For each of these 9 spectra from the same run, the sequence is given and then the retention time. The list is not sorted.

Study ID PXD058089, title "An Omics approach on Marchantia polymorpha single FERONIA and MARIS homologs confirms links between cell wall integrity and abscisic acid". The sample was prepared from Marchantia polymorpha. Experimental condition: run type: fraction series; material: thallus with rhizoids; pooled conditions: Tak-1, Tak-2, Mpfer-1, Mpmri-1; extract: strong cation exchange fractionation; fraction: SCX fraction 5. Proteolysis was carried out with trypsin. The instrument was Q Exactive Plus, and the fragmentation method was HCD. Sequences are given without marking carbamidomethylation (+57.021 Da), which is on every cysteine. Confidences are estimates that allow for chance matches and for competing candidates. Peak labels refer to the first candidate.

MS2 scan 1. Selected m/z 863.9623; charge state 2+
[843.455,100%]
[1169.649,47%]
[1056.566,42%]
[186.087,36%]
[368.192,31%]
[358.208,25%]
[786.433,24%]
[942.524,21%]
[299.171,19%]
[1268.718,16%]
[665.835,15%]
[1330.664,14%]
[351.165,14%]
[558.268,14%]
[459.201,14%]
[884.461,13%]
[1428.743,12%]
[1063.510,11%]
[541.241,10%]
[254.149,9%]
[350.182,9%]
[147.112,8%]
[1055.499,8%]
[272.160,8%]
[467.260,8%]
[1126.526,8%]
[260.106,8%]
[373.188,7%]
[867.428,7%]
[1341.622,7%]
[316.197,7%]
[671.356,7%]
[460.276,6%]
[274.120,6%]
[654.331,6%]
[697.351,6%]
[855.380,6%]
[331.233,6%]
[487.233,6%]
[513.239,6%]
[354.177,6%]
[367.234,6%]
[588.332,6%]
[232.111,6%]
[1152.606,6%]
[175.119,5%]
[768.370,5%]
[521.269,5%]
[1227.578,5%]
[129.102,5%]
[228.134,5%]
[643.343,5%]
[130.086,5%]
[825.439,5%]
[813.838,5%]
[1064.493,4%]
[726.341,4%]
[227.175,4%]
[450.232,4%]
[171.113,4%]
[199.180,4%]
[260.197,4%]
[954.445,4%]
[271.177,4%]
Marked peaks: {"y1-H2O": 129.102, "y1-NH3": 130.086, "y1": 147.112, "b2": 186.087, "int. NI": 228.134, "int. CV-CO": 232.111, "int. VGP": 254.149, "int. CV": 260.106, "y2": 260.197, "a3": 271.177, "int. IC": 274.120, "b3": 299.171, "y3": 331.233, "int. NVGP": 368.192, "int. ICV": 373.188, "b4": 459.201, "y4": 460.276, "int. NICV": 487.233, "b5-NH3": 541.241, "b5": 558.268, "y6": 588.332, "b6-NH3": 654.331, "b6": 671.356, "b7-NH3": 768.370, "y8": 786.433, "y9-H2O": 825.439, "y9": 843.455, "b8": 884.461, "y10": 942.524, "y11": 1056.566, "y12": 1169.649, "y13": 1268.718, "y14": 1428.743}
Interpretation: ANICVLNVGPTGAEALK
Est. probability: 0.99
Alternative assignments: nothing close
RT: 79.1 min

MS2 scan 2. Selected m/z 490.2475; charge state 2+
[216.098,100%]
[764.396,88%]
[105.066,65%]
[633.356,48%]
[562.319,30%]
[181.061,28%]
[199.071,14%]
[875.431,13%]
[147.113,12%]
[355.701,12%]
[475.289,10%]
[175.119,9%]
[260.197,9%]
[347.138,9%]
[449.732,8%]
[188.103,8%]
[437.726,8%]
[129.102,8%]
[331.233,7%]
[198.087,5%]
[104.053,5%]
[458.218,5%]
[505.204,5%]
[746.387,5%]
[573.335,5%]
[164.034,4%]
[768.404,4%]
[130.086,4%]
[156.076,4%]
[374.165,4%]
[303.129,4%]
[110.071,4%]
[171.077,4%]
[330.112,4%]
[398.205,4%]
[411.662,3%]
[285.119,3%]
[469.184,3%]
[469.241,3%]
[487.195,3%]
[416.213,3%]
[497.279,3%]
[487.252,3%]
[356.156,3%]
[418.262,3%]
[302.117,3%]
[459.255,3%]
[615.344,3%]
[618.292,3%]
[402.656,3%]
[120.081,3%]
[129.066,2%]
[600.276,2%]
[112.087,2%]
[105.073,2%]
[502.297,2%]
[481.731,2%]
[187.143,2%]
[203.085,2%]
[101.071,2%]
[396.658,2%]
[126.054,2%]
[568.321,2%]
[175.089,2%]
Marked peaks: {"immonium Q": 101.071, "immonium M": 104.053, "y1-H2O": 129.102, "y1-NH3": 130.086, "y1": 147.113, "int. MA-CO": 175.089, "a2": 188.103, "b2-H2O": 198.087, "b2-NH3": 199.071, "int. MA": 203.085, "b2": 216.098, "y2": 260.197, "int. ASGS": 303.129, "b3-NH3": 330.112, "y3": 331.233, "b3": 347.138, "y4": 418.262, "y9-H2O++": 437.726, "y5": 475.289, "parent-NH3++": 481.731, "b5-H2O": 487.195, "b5": 505.204, "y6": 562.319, "y7-H2O": 615.344, "y7": 633.356, "y8-H2O": 746.387, "y8": 764.396, "y9-NH3": 875.431}
Interpretation: SQMASGSALK
Est. probability: 0.99
Alternative assignments: nothing close
RT: 17.8 min

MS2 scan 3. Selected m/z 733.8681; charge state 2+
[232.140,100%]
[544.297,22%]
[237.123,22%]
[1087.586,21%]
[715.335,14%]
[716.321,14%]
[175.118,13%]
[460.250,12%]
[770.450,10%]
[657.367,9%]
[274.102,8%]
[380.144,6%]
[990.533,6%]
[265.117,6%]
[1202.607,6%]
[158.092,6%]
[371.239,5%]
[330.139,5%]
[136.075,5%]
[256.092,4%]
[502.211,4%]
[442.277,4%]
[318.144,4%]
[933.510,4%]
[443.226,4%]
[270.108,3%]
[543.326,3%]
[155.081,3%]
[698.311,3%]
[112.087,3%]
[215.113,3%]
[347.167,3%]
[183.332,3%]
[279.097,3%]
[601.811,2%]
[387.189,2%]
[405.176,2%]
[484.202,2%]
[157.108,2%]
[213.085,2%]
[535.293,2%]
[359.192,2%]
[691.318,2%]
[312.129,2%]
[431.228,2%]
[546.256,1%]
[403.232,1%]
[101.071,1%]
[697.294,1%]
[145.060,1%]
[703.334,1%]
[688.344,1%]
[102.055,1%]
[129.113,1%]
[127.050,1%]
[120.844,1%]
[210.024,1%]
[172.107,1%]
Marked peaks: {"immonium R-NH3": 112.087, "immonium R": 129.113, "immonium Y": 136.075, "int. PG": 155.081, "y1-H2O": 157.108, "y1-NH3": 158.092, "y1": 175.118, "int. DP": 213.085, "a2": 237.123, "b2": 265.117, "int. DPG": 270.108, "int. YD": 279.097, "int. PGY": 318.144, "y3": 371.239, "b3": 380.144, "int. PGYL": 431.228, "y4": 442.277, "y10-H2O++": 535.293, "y5": 543.326, "y10++": 544.297, "y11++": 601.811, "y6": 657.367, "y7": 770.450, "y8": 933.510, "y9": 990.533, "y10": 1087.586, "y11": 1202.607}
Interpretation: TYDPGYLNTAPVR
Est. probability: 0.99
Alternative assignments: nothing close
RT: 62.8 min

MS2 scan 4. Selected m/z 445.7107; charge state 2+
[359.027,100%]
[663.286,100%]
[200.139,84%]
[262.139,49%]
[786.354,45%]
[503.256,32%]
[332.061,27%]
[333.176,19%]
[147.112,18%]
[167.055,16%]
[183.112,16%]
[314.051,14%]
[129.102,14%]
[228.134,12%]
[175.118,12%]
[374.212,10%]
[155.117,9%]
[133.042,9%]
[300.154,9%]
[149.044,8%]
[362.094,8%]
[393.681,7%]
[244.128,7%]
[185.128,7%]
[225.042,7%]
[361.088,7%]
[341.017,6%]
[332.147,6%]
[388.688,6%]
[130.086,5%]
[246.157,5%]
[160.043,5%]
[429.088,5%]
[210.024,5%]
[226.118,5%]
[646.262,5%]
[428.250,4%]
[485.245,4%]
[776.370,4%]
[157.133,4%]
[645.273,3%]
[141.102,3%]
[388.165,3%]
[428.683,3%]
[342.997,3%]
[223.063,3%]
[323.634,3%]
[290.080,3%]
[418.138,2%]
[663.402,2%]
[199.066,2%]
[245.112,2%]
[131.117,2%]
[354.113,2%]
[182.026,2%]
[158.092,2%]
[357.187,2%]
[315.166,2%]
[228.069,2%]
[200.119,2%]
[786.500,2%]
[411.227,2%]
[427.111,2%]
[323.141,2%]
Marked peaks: {"immonium C(cam)": 133.042, "y1-NH3": 158.092, "y1": 175.118, "a2": 200.139, "b2": 228.134, "y2": 246.157, "y5-H2O++": 323.141, "y5-NH3++": 323.634, "y5++": 332.147, "y3-NH3": 357.187, "y3": 374.212, "b3": 388.165, "y6++": 388.688, "int. CEQ": 418.138, "y4-H2O": 485.245, "y4": 503.256, "y5-NH3": 646.262, "y5": 663.286, "y6": 776.370}
Interpretation: NLCEQAR
Est. probability: 0.99
Alternative assignments: nothing close
RT: 11.8 min

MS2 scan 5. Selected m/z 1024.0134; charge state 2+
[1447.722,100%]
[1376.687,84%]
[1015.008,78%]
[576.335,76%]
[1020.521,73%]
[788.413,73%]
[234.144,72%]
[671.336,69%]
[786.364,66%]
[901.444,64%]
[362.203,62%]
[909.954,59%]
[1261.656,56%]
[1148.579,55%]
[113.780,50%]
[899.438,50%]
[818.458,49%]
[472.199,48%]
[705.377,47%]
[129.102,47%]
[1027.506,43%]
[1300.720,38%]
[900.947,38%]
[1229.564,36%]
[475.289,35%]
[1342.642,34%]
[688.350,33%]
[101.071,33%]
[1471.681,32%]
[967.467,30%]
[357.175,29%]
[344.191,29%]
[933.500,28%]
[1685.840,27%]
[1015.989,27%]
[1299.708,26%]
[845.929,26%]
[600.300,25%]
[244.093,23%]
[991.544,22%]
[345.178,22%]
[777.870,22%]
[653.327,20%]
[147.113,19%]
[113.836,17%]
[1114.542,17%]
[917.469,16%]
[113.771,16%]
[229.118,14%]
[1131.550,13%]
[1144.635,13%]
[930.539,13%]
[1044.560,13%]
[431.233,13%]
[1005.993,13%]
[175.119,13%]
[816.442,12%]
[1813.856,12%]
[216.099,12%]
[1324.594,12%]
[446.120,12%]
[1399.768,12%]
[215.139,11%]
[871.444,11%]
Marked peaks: {"immonium Q": 101.071, "y1-H2O": 129.102, "y1": 147.113, "int. TL": 215.139, "int. QS": 216.099, "b2": 229.118, "y2": 234.144, "int. DQ": 244.093, "y3-H2O": 344.191, "y3-NH3": 345.178, "b3": 357.175, "y3": 362.203, "b4": 472.199, "y4": 475.289, "y5": 576.335, "b5": 600.300, "b6-H2O": 653.327, "b6": 671.336, "y6-NH3": 688.350, "y6": 705.377, "b14-H2O++": 777.870, "b7": 786.364, "y14++": 788.413, "y7": 818.458, "y15++": 845.929, "a8": 871.444, "b8": 899.438, "y16-H2O++": 900.947, "y16-NH3++": 901.444, "y16++": 909.954, "y8": 933.500, "y17++": 967.467, "parent-H2O++": 1015.008, "y9": 1020.521, "b9": 1027.506, "b10": 1114.542, "y10-NH3": 1131.550, "y10": 1148.579, "b11": 1229.564, "y11": 1261.656, "b12": 1342.642, "y12": 1376.687, "y13": 1447.722, "b13": 1471.681, "b15": 1685.840, "b16": 1813.856}
Interpretation: LDQDKADLQSDIETLQSK
Est. probability: 0.99
Alternative assignments: nothing close
RT: 73.0 min

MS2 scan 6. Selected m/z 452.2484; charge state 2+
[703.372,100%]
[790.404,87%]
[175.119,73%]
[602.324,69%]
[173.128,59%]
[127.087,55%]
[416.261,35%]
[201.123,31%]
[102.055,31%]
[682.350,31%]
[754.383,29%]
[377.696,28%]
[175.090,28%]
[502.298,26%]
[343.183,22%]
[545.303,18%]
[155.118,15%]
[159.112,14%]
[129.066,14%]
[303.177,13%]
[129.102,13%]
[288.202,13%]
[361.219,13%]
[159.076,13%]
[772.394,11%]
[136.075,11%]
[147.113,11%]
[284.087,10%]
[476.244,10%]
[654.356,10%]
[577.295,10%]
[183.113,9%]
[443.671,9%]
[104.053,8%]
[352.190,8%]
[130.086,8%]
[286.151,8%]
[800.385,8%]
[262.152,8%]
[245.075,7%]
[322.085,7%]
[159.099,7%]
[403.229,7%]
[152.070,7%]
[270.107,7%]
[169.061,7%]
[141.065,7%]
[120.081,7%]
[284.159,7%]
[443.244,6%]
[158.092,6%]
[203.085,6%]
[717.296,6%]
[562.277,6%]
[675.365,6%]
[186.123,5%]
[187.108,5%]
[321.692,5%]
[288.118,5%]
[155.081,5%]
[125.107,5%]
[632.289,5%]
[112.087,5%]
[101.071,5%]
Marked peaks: {"immonium Q": 101.071, "immonium E": 102.055, "immonium R-NH3": 112.087, "int. TG-H2O": 141.065, "y1-NH3": 158.092, "int. TG": 159.076, "a2": 173.128, "y1": 175.119, "b2-H2O": 183.113, "b2": 201.123, "int. TGE-H2O": 270.107, "b3-H2O": 284.159, "y2-NH3": 286.151, "int. TGE": 288.118, "y2": 303.177, "y6-H2O++": 343.183, "y6++": 352.190, "y3": 416.261, "parent-H2O++": 443.244, "y4": 545.303, "y5": 602.324, "y6": 703.372, "y7-H2O": 772.394, "y7": 790.404}
Interpretation: LSTGEIQR
Est. probability: 0.99
Alternative assignments: nothing close
RT: 27.1 min

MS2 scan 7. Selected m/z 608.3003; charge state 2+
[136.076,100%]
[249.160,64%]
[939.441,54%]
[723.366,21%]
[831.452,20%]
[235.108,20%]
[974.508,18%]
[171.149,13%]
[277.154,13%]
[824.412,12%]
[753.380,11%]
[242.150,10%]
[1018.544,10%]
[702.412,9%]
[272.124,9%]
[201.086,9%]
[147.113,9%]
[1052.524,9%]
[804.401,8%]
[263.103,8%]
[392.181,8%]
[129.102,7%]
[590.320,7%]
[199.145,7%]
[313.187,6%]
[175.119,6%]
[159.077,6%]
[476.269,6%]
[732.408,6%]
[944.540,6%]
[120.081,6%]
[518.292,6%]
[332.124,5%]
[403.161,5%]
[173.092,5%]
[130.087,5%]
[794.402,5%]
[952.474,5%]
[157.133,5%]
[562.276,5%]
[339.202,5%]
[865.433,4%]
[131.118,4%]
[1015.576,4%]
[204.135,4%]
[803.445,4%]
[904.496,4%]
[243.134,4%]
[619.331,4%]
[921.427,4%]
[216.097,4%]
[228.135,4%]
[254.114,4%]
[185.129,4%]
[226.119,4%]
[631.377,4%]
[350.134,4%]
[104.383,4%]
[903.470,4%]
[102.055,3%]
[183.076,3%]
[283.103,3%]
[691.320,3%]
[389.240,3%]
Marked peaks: {"immonium E": 102.055, "y1-H2O": 129.102, "y1-NH3": 130.087, "immonium Y": 136.076, "y1": 147.113, "int. AY": 235.108, "int. LE": 243.134, "a2": 249.160, "b2": 277.154, "int. DAY": 350.134, "y3": 389.240, "b3": 392.181, "y4": 476.269, "y5": 590.320, "y6": 753.380, "y7": 824.412, "y8-H2O": 921.427, "y8": 939.441, "y9": 1052.524}
Interpretation: YLDAYNSLEK
Est. probability: 0.99
Alternative assignments: nothing close
Apparently also in the isolation window: EAAIEAINTVGK (2+, m/z 608.33): b2 201.086, y2 204.135, b3 272.124, y5 518.292, y6 631.377, y7 702.412, y8 831.452, y9 944.540, y10 1015.576
RT: 55.6 min

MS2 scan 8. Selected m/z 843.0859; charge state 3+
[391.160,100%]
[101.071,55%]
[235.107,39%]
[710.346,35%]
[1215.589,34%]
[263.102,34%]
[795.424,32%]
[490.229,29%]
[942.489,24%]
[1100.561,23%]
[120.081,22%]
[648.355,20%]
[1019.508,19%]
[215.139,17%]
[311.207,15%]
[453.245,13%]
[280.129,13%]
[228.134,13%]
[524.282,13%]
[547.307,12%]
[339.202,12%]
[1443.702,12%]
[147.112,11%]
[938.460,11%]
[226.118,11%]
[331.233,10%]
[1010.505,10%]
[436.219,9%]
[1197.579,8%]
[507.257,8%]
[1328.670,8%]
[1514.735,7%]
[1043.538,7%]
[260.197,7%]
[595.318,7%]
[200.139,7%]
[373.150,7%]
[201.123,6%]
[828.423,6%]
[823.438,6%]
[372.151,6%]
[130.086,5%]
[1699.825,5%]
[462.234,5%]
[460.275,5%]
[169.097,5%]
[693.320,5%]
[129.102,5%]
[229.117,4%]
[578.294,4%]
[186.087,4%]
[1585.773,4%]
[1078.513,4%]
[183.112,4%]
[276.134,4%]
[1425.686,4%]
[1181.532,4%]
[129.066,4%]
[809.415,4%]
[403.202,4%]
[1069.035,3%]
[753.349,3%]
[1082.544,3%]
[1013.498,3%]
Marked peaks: {"immonium Q": 101.071, "immonium F": 120.081, "int. AG": 129.066, "y1-H2O": 129.102, "y1-NH3": 130.086, "y1": 147.112, "int. PA": 169.097, "int. NA": 186.087, "int. QV-CO": 200.139, "int. DI-CO": 201.123, "int. PAG": 226.118, "int. QV": 228.134, "int. DI": 229.117, "a2": 235.107, "y2": 260.197, "b2": 263.102, "int. FQ": 276.134, "y3": 331.233, "int. PAGI": 339.202, "int. NAAD": 372.151, "b3-H2O": 373.150, "b3": 391.160, "int. PAGIN": 453.245, "y4": 460.275, "a4": 462.234, "b4": 490.229, "int. PAGINA": 524.282, "y5": 547.307, "y6": 648.355, "y7": 795.424, "b8": 828.423, "y8": 942.489, "y20-H2O++": 1010.505, "b10": 1013.498, "y20++": 1019.508, "y9": 1043.538, "y21++": 1069.035, "y10-H2O": 1082.544, "y10": 1100.561, "y11-H2O": 1197.579, "y11": 1215.589, "y12": 1328.670, "y13-H2O": 1425.686, "y13": 1443.702, "y14": 1514.735, "y16": 1699.825}
Interpretation: DFQVPAGINAADIDGTFFTSEALK
Est. probability: 0.99
Alternative assignments: nothing close
RT: 96.6 min

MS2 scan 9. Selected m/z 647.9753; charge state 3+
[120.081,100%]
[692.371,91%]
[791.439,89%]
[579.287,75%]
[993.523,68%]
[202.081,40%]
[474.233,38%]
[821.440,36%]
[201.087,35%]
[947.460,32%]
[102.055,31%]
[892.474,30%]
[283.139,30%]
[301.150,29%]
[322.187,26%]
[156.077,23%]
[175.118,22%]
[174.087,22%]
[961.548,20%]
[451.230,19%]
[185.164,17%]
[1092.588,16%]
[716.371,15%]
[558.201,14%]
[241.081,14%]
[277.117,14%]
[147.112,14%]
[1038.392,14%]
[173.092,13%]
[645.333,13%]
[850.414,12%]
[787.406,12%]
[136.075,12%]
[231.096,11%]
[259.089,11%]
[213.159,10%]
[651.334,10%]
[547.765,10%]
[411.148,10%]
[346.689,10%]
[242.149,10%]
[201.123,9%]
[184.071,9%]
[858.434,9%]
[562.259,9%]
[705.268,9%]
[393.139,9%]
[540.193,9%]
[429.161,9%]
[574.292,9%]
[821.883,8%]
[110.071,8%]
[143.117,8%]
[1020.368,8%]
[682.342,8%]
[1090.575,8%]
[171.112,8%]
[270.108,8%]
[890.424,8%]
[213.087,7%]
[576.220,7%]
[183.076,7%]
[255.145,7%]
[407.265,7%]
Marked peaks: {"a1": 102.055, "immonium F": 120.081, "int. GI-CO": 143.117, "int. GI": 171.112, "y1": 175.118, "int. IV-CO": 185.164, "int. IV": 213.159, "a2": 231.096, "b2-H2O": 241.081, "int. LQ": 242.149, "b2": 259.089, "int. EF": 277.117, "y2": 322.187, "y5++": 346.689, "b4-H2O": 429.161, "y3": 451.230, "b5-H2O": 558.201, "y4-NH3": 562.259, "y4": 579.287, "y5": 692.371, "b6-H2O": 705.268, "y6": 791.439, "y8": 961.548, "b9-H2O": 1020.368, "b9": 1038.392}
Interpretation: EESTEFEEGIVLQEFR
Est. probability: 0.99
Alternative assignments: nothing close
Apparently also in the isolation window: NSVTAGLEDLFK (2+, m/z 647.34): y1 147.112, b2 202.081, b3 301.150, y3 407.265, y5 651.334, y7 821.440, y8 892.474, y9 993.523, y10 1092.588
RT: 87.1 min